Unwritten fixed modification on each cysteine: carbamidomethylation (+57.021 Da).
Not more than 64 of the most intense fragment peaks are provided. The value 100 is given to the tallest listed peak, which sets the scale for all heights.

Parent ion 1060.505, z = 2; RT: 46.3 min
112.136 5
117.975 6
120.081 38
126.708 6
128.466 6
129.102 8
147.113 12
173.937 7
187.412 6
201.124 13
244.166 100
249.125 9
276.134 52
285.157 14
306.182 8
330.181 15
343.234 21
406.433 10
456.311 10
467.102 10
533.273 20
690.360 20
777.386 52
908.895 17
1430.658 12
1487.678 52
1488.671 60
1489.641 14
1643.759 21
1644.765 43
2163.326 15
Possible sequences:
1. VTFQGVGDEEDEDEIIVPK isolated at M+1 | 0.90
Modified residues: none
Theoretical neutral mass: 2118.0005 Da
Share of listed intensity explained: 72%
Backbone bonds with an ion: 8 of 18
Protein match: CD2 antigen cytoplasmic tail-binding protein 2 (CD2BP2, O95400)
Protein's organism: Homo sapiens
Observed mass: 2118.995 Da (M+1 peak)
Peak annotations:
120.08,immonium F
129.10,y1-H2O
147.11,y1
201.12,b2
244.17,y2
249.13,internal TF
276.13,internal FQ
285.16,internal QGV
330.18,b3-H2O
343.23,y3
533.27,b5
1430.66,y12
1487.68,y13
1488.67,y13 iso1
1643.76,y15
1644.77,y15 iso1

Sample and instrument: The analysed material came from Homo sapiens. Protease for the digest: trypsin. Fragmented by HCD.